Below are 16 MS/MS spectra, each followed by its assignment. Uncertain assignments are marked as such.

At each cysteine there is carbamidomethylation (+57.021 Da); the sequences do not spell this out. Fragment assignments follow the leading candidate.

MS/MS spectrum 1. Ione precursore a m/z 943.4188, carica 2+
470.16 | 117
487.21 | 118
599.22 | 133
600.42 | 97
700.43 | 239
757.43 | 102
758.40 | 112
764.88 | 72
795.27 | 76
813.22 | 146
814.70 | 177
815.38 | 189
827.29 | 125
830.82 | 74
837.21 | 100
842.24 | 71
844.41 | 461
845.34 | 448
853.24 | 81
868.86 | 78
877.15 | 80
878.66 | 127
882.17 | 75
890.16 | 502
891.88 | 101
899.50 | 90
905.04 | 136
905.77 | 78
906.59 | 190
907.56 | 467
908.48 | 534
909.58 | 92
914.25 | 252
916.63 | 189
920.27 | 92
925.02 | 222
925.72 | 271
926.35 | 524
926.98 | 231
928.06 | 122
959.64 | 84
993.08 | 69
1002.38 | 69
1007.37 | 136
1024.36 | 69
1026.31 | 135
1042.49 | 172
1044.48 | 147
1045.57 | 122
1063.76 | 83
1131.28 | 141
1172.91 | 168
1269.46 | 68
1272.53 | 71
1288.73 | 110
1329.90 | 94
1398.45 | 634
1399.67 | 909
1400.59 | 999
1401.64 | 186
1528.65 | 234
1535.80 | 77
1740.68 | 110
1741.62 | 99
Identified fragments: y(5) (599.22) | y(7) +SA (757.43) | y(8) +S (844.41) | y(10) +TV (1044.48) | b(8) (842.24) | b(10) +TV (1042.49) | y(8)-NH3 (827.29) | b(5)-H2O (470.16) | b(10)-H2O (1024.36) | b(13)-H2O (1269.46) | y(10) isotope (1045.57)
ID: GAETEPEQTVSSAYDSSK (fairly confident, 90%)
Protein: Uncharacterized protein (KP509_16G006300, A0A8T2SYF5) | Order not fixed by the main ion series: G1-Q8, T9-V10, S12-A13, Y14-K18

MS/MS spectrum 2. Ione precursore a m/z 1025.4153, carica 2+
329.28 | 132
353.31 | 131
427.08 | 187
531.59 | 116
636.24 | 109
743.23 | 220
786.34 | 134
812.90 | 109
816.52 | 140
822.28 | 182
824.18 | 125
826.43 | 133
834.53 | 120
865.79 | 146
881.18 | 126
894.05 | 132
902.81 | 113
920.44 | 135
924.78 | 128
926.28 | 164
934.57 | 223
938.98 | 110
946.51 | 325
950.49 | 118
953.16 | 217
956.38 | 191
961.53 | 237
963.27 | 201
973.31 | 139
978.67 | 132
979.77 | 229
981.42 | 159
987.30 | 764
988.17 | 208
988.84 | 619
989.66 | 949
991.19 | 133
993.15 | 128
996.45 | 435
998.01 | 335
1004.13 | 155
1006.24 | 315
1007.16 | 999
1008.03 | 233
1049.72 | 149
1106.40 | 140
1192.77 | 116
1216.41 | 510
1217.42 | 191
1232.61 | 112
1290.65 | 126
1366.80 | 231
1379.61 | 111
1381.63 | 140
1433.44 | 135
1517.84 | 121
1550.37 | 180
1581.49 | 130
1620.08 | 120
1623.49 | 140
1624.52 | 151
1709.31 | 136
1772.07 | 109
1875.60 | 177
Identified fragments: y(5) (743.23) | y(7) +DD (973.31) | y(10) +GAD (1216.41) | y(11) +Y (1379.61) | y(13) +DE (1623.49) | y(15)++ +DL (926.28) | b(4) (427.08) | b(7) +DEY (834.53) | b(16) (1875.60) | b(14)-H2O (1581.49) | y(10) isotope (1217.42) | y(13) isotope (1624.52)
ID: VVDLDEYGADDDEYEM[Oxidation]R (fairly confident, 90%)
Protein: NADPH--cytochrome P450 reductase (KP509_14G071500, A0A8T2T936) | Order not fixed by the main ion series: D3-L4, D5-E6, G8-D10, E13-M16

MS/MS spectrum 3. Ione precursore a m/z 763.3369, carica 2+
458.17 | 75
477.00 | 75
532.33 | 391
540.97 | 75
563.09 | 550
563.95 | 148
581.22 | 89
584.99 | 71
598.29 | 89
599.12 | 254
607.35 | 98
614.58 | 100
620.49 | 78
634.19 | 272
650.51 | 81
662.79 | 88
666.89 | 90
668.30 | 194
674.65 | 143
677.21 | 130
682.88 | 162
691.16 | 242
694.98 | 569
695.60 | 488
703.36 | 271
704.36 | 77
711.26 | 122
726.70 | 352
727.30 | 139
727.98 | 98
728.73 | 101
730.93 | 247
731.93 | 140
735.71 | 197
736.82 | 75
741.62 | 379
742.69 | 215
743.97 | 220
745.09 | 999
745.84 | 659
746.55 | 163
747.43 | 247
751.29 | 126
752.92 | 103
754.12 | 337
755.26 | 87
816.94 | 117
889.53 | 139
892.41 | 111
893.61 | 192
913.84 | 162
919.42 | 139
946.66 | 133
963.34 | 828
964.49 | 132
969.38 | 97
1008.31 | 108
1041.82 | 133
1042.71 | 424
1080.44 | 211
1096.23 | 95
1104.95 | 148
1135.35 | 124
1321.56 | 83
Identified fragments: y(7) (634.19) | y(10) +SEL (963.34) | y(14) (1321.56) | b(9) (892.41) | b(5)-H2O (458.17) | y(6) or b(6) (563.09) | precursor-H2O++ (754.12) | y(10) isotope (964.49)
ID: FGSPSSSELAGPSSES (fairly confident, 90%)
Protein: Large ribosomal subunit protein uL15/eL18 domain-containing protein (KP509_25G066500, A0A8T2RR41) | Order not fixed by the main ion series: F1-G2, S3-S6, S7-L9, A10-S16

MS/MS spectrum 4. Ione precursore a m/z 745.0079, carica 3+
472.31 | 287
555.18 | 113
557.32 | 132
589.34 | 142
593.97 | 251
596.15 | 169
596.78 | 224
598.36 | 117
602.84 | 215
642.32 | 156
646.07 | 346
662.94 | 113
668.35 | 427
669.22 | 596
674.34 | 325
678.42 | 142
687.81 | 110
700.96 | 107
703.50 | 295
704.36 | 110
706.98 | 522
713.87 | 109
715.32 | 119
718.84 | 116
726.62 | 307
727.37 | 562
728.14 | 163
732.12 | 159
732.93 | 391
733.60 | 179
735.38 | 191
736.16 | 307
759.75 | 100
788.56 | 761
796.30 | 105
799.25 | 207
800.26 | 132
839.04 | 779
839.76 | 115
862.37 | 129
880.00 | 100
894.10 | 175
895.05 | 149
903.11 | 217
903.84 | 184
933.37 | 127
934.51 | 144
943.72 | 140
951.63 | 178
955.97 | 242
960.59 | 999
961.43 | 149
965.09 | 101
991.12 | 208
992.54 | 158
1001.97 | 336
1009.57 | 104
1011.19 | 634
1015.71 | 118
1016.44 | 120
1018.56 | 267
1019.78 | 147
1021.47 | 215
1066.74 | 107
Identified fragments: y(7) (799.25) | y(11)++ (646.07) | y(12)++ +D (703.50) | y(14)++ +GI (788.56) | y(15)++ +T (839.04) | y(16)++ +Q (903.11) | y(17)++ +D (960.59) | y(18)++ +T (1011.19) | y(18)+++ (674.34) | y(19)+++ +P (706.98) | b(5) (557.32) | b(7) +TG (715.32) | b(11)++ (602.84) | b(12)++ +M (668.35) | b(17)++ (965.09) | y(7) isotope (800.26)
ID: DPTDQTGIDNFMVHELDGTK (confident, 99%)
Protein: phosphopyruvate hydratase (KP509_31G055000, A0A8T2QYW8) | Order not fixed by the main ion series: N10-F11, H14-D17, G18-K20

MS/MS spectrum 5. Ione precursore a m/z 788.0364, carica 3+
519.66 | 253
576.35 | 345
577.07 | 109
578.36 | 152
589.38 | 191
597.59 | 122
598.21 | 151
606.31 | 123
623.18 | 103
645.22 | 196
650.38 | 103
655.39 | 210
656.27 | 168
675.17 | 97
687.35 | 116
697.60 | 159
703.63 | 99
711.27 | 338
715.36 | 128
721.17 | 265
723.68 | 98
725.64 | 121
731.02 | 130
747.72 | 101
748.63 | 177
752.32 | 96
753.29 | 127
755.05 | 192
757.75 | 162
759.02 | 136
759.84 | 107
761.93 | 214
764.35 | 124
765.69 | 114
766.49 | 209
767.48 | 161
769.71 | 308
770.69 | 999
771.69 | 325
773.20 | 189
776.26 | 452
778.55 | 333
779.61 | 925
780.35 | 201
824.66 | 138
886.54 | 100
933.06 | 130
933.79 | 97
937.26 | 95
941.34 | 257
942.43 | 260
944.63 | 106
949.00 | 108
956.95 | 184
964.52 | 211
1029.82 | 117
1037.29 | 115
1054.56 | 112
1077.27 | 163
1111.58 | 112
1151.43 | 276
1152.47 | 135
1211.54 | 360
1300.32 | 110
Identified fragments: y(8) (941.34) | y(9) +I (1054.56) | y(10) +P (1151.43) | y(10)++ (576.35) | b(8) (778.55) | b(12) (1211.54) | b(12)++ (606.31) | b(14)++ +PI (711.27) | y(10) isotope (1152.47)
ID: DLALHGGNFQGTPIGVSM[Oxidation]DNM[Oxidation]R (tentative, 60%)

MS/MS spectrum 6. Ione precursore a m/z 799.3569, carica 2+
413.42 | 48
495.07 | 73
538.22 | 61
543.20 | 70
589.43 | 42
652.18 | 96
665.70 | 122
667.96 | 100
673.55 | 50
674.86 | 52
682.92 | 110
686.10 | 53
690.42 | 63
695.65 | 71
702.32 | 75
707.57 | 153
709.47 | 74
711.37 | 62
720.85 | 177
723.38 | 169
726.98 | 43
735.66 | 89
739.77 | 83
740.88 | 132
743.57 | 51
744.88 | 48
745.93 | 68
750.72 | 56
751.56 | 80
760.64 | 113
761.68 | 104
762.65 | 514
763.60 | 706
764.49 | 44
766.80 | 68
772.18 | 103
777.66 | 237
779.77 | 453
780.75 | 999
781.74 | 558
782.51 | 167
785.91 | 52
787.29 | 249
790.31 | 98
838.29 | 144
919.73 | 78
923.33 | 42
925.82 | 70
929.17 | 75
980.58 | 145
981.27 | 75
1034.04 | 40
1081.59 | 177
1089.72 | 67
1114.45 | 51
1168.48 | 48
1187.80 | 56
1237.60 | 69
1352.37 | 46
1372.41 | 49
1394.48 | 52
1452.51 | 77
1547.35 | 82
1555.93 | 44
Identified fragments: y(8) (760.64) | y(10) +GY (980.58) | y(4)-NH3 (413.42) | y(14)-H2O++ (667.96) | y(11) or b(12) (1081.59) | precursor-H2O++ (790.31)
ID: GTSPSSTGYGDASSAPR (fairly confident, 90%)
Protein: 30S ribosomal protein 3, chloroplastic (KP509_23G039300, A0A8T2RZ54) | Order not fixed by the main ion series: G1-T7, G8-Y9, G10-R17

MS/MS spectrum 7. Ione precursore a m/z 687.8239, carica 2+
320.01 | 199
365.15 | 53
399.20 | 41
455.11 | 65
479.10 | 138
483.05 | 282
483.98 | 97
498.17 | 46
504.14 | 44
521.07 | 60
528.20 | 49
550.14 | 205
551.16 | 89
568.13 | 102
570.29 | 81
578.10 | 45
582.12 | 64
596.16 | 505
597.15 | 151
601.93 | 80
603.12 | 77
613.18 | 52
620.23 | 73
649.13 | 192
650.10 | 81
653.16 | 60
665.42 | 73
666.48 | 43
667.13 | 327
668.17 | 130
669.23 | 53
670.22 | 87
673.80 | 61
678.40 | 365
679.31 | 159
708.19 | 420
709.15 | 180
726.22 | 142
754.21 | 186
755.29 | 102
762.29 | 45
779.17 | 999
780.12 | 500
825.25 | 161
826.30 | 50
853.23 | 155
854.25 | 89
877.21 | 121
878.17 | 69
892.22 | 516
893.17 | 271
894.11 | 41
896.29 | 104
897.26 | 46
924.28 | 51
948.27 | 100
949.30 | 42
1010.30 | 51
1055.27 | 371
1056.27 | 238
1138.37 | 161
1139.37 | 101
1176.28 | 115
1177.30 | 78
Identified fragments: y(6) (708.19) | y(7) +A (779.17) | y(8) +I (892.22) | y(9) +Y (1055.27) | y(9)++ (528.20) | b(3) +DGF (320.01) | b(4) +Y (483.05) | b(5) +I (596.16) | b(6) +A (667.13) | y(7)-NH3 (762.29) | b(5)-H2O (578.10) | b(6)-H2O (649.13) | a(4) (455.11) | a(5) (568.13) | precursor-H2O++ (678.40) | b(4) isotope (483.98) | b(5) isotope (597.15) | b(6)-H2O isotope (650.10) | b(6) isotope (668.17) | y(6) isotope (709.15) | y(7) isotope (780.12) | y(8) isotope (893.17) | y(9) isotope (1056.27)
ID: DGFYIAPAFMDK (fairly confident, 90%)
Order not fixed by the main ion series: D1-F3, P7-K12

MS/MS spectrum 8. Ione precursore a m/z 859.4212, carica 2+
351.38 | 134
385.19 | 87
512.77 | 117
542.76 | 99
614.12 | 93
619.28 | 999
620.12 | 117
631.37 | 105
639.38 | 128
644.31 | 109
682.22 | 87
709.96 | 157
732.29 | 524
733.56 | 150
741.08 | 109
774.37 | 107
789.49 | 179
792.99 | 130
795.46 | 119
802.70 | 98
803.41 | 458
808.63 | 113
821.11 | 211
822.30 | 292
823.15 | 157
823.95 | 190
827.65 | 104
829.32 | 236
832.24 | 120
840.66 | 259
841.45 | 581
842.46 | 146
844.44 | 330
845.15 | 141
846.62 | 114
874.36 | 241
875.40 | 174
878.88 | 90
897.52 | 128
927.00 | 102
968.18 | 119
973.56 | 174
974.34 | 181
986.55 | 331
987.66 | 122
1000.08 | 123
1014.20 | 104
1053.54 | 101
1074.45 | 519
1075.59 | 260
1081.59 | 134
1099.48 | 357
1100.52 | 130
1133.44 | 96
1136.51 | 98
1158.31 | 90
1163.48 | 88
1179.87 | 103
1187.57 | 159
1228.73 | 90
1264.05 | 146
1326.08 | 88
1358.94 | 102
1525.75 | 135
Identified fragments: y(5) (619.28) | y(6) +L (732.29) | y(7) +A (803.41) | y(8) +A (874.36) | y(9) +V (973.56) | y(10) +T (1074.45) | y(11) +I (1187.57) | b(6) (644.31) | b(8) +TV (844.44) | b(10) +AA (986.55) | b(11) +L (1099.48) | b(9)-H2O (897.52) | b(11)-H2O (1081.59) | y(5) isotope (620.12) | y(8) isotope (875.40) | b(10) isotope (987.66) | y(10) isotope (1075.59) | b(11) isotope (1100.52)
ID: ETNADITVAALPMDEK (fairly confident, 90%)
Protein: Glucose-1-phosphate adenylyltransferase (KP509_04G056800, A0A8T2UX83) | Order not fixed by the main ion series: E1-D5, P12-K16

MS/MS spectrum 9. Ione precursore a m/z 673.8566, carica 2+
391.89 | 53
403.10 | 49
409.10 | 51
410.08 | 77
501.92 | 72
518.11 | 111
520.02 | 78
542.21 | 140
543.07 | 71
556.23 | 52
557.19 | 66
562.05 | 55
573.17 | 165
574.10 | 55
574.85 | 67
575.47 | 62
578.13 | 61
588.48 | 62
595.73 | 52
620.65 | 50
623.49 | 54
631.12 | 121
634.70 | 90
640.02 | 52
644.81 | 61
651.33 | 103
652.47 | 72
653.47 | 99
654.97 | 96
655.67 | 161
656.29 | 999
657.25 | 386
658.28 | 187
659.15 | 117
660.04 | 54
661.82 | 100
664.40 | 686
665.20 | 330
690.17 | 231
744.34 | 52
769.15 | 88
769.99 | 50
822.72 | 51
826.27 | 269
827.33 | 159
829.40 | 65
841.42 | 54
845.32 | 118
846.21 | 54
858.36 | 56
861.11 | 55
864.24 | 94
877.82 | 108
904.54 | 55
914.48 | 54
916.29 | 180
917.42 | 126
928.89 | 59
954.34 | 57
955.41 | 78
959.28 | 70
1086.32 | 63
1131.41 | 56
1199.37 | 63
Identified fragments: y(6) (656.29) | y(8) +GL (826.27) | y(9) +Q (954.34) | b(3) +FDE (391.89) | b(4) +Q (520.02) | b(6) +GL (690.17) | b(8) +PA (858.36) | b(10) +DL (1086.32) | b(11) +L (1199.37) | b(4)-H2O (501.92) | b(9)-H2O (955.41) | y(5)-NH3 or y(10)++ (542.21) | b(7)-H2O or y(7) (769.15) | precursor-H2O++ (664.40) | y(6) isotope (657.25) | y(8) isotope (827.33)
ID: FDEQGLPADLLK isolated at M+1 (fairly confident, 85%)
Order not fixed by the main ion series: F1-E3, G5-L6, P7-A8, D9-L10

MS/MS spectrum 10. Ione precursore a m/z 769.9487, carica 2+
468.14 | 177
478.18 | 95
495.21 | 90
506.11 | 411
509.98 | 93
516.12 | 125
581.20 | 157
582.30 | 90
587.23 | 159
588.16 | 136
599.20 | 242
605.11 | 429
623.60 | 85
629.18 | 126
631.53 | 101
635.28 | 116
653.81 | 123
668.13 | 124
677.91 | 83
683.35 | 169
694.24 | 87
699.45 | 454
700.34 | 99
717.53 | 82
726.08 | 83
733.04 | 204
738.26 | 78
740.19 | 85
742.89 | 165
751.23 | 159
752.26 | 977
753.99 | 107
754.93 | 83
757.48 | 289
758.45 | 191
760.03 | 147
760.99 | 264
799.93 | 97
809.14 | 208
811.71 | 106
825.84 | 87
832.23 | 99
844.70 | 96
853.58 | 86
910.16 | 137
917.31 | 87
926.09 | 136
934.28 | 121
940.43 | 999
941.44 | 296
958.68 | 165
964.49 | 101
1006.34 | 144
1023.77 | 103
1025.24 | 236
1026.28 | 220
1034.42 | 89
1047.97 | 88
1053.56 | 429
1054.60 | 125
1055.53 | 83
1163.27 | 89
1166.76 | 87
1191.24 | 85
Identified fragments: y(4) (516.12) | y(5) +I (629.18) | y(8) +PTL (940.43) | y(9) +L (1053.56) | y(10) +I (1166.76) | b(6) (599.20) | b(5)-H2O (468.14) | b(6)-H2O (581.20) | precursor-H2O++ (760.99) | y(8) isotope (941.44) | y(9) isotope (1054.60)
ID: GDVTILPTLIINNR (fairly confident, 90%)
Protein: EGF-like calcium-binding domain-containing protein (KP509_10G005800, A0A8T2TYV6) | Order not fixed by the main ion series: G1-T4, P7-L9, I11-R14

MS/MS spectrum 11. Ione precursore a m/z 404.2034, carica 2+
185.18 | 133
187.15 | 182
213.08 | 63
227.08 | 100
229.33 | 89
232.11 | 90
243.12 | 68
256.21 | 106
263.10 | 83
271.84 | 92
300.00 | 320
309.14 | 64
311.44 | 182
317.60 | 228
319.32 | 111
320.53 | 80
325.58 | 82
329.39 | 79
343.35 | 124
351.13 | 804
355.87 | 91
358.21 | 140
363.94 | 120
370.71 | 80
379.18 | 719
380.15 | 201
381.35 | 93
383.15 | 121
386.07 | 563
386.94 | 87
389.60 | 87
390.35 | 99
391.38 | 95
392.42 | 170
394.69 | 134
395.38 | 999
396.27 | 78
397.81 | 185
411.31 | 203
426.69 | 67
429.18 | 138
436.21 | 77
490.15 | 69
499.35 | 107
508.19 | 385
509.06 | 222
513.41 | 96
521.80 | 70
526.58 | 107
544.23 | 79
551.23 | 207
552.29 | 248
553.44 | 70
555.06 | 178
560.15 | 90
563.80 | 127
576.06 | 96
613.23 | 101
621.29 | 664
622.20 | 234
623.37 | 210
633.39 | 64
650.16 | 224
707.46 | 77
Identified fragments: y(2) +GR (232.11) | y(3) +F (379.18) | y(4) +E (508.19) | y(5) +L (621.29) | b(2) +AD (187.15) | b(3) +L (300.00) | b(4) +E (429.18) | b(6) +FG (633.39) | y(4)-H2O (490.15) | precursor-H2O++ (395.38) | y(3) isotope (380.15) | y(5) isotope (622.20)
ID: ADLEFGR (confident, 98%)
Protein: Lipoxygenase (KP509_04G084600, A0A8T2V200) | Order not fixed by the main ion series: A1-D2

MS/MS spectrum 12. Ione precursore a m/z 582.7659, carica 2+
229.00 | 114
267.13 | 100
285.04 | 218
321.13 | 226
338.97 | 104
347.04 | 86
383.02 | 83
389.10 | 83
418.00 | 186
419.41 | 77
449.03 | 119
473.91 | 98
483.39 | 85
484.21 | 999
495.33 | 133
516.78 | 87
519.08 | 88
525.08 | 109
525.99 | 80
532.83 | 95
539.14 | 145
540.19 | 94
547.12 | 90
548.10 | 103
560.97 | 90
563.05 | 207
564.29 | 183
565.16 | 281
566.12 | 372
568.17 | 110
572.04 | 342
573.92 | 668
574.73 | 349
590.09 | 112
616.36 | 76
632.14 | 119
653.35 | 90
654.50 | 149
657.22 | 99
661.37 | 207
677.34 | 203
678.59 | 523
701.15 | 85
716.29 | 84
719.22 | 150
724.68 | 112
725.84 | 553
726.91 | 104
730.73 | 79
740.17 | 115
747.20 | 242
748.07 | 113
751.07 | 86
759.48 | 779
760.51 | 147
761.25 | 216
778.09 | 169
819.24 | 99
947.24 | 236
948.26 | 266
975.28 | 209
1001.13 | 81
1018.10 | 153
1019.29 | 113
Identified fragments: y(3) +IEK (389.10) | y(5) +GW (632.14) | y(6) +D (747.20) | y(8) +DL (975.28) | b(3) +[Acetyl]-M[Oxidation]DL (418.00) | b(5) +DG (590.09) | b(8) +WIE (1018.10) | b(5)-H2O (572.04) | precursor-H2O++ (573.92) | y(6) isotope (748.07) | b(8) isotope (1019.29)
ID: [Acetyl]-M[Oxidation]DLDGWIEK (fairly confident, 90%)
Protein: Serine/threonine-protein phosphatase (KP509_37G054500, A0A8T2Q9F4) | Order not fixed by the main ion series: D2-L3, I7-E8

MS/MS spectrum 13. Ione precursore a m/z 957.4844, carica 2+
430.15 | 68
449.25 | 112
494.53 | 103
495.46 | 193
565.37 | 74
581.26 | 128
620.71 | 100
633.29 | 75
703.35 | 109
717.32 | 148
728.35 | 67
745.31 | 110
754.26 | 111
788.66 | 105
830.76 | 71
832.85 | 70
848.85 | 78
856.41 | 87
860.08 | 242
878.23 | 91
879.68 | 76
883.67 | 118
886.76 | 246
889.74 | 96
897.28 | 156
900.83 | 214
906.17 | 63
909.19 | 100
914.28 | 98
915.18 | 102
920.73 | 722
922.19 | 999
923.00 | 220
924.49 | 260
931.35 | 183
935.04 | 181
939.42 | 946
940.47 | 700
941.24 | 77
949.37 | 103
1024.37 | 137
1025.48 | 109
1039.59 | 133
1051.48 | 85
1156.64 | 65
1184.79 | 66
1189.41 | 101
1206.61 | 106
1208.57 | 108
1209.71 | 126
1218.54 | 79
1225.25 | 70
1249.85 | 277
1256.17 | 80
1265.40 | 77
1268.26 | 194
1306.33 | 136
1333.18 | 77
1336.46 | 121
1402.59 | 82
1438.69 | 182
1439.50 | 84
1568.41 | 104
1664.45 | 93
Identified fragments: y(5) (581.26) | y(12) (1208.57) | y(13) +G (1265.40) | y(13)++ (633.29) | y(14) +A (1336.46) | b(8)-H2O (745.31) | b(15)-H2O (1402.59) | a(4) (449.25)
ID: TLYVTAGGGANTVQSPYSK (fairly confident, 90%)
Protein: Uncharacterized protein (KP509_07G073700, A0A8T2UI81) | Order not fixed by the main ion series: T1-T5, G8-Q14, S15-K19

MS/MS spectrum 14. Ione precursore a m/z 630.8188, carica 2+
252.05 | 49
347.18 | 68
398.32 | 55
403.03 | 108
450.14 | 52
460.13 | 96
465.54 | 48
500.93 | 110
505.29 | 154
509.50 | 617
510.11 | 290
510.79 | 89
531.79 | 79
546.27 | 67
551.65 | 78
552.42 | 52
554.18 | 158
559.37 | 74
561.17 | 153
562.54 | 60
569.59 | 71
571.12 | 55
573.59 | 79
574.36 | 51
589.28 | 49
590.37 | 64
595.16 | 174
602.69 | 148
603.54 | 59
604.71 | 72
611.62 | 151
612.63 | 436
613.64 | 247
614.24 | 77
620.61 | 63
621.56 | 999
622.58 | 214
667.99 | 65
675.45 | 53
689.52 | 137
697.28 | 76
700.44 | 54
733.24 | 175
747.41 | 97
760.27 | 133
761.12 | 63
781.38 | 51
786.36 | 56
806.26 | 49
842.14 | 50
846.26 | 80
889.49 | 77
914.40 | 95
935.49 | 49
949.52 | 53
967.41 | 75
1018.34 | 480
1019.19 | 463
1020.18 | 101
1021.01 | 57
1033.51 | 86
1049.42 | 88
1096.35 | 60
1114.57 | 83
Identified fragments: y(3) +AEK (347.18) | y(4) +I (460.13) | y(5) +T (561.17) | y(7) +AQ (760.27) | y(9) +EE (1018.34) | y(9)++ (509.50) | b(8) (914.40) | b(5)-H2O (554.18) | b(9)-H2O (967.41) | b(10)-H2O (1096.35) | precursor-H2O++ (621.56) | y(7) isotope (761.12)
ID: LEEEAQTIAEK (confident, 99%)
Protein: RCK N-terminal domain-containing protein (KP509_31G038300, A0A8T2QZ52) | Order not fixed by the main ion series: L1-E2, A5-Q6, A9-K11

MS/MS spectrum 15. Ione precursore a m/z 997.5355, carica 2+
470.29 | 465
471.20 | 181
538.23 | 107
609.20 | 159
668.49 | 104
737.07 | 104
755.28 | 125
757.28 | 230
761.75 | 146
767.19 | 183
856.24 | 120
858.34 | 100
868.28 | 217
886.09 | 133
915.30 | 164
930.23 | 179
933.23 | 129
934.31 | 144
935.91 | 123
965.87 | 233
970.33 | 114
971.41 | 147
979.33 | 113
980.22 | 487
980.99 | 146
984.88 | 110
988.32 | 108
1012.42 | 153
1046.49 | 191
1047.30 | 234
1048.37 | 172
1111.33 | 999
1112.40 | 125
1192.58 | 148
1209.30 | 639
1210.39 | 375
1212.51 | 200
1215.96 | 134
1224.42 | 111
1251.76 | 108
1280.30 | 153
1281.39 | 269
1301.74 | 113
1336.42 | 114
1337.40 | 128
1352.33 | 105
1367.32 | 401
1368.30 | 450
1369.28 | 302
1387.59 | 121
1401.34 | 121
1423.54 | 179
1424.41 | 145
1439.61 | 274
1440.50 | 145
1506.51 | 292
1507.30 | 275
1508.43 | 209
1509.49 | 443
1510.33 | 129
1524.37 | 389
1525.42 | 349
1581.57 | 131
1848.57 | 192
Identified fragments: y(4) (470.29) | y(8) (933.23) | y(9) +L (1046.49) | y(10) +Y (1209.30) | y(11) +A (1280.30) | y(12) +S (1367.32) | y(14) +AA (1509.49) | y(14)++ (755.28) | b(14) (1336.42) | b(15) +S (1423.54) | b(16) +T (1524.37) | y(8)-H2O (915.30) | b(8)-H2O (609.20) | b(10)-H2O (767.19) | b(11)-H2O (930.23) | b(16)-H2O (1506.51) | precursor-H2O++ (988.32) | y(4) isotope (471.20) | y(10) isotope (1210.39) | b(15) isotope (1424.41) | y(14) isotope (1510.33) | b(16) isotope (1525.42)
ID: LGSGVAAASAYLM[Oxidation]QSTPLIK (fairly confident, 90%)
Protein: alanine--glyoxylate transaminase (KP509_12G065300, A0A8T2TPJ6) | Order not fixed by the main ion series: L1-A6, M13-Q14, P17-K20

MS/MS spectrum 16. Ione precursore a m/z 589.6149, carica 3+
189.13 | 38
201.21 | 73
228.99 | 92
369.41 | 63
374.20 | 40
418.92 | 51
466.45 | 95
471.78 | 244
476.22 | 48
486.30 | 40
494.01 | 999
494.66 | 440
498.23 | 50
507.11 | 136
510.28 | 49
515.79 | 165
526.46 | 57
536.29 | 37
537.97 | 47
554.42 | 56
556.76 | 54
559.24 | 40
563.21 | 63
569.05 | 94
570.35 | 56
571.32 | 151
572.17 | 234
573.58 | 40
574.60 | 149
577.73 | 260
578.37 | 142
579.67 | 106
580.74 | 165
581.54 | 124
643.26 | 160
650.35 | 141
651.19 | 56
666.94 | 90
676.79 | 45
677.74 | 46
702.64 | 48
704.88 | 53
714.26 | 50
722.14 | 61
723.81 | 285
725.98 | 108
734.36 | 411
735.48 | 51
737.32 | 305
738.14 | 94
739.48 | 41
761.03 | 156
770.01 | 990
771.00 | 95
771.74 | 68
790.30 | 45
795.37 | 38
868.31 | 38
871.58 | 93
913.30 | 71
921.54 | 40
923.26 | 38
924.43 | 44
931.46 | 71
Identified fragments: y(4) (476.22) | y(5) +S (563.21) | y(6) +S (650.35) | y(7) +S (737.32) | y(8)++ +V (418.92) | y(13)++ (676.79) | y(14)++ +D (734.36) | y(15)++ +A (770.01) | b(2) +DL (228.99) | b(9) (931.46) | b(9)++ (466.45) | b(10)++ +V (515.79) | b(11)++ +S (559.24) | a(2) (201.21) | y(6) isotope (651.19) | y(7) isotope (738.14)
ID: DLADDDKASVSSSEVTK (confident, 99%)
Protein: Uncharacterized protein (KP509_16G006300, A0A8T2SYF5) | Order not fixed by the main ion series: D1-L2, D5-S9, E14-K17

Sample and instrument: Material from Ceratopteris richardii was analysed. Cleaved with trypsin. MS/MS acquired on Orbitrap Fusion. Low-resolution MS/MS; allow 0.5 m/z on fragment masses.